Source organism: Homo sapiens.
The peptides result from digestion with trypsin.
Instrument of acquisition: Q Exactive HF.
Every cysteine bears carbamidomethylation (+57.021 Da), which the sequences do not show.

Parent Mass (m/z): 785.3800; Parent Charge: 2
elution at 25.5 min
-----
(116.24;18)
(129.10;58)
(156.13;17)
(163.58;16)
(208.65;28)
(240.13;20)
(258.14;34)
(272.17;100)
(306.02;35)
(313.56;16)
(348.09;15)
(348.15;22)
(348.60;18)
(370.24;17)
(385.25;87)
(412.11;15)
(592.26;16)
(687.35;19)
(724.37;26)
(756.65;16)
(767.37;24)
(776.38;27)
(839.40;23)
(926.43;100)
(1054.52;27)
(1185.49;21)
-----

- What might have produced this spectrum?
  SGLEEKSDSHDIPR
Confidence: 99%
Also possible: -

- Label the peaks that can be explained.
    272.17 y2
  385.25 y3
  724.37 y6
  839.40 y7
  926.43 y8
  1054.52 y9
  258.14 b3
  1185.49 b11
  240.13 b3-18
  776.38 p-18^2

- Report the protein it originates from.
  Heme A synthase COX15 (COX15, Q7KZN9), residues 204 to 217.

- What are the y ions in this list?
  y2, y3, y6, y7, y8 and y9.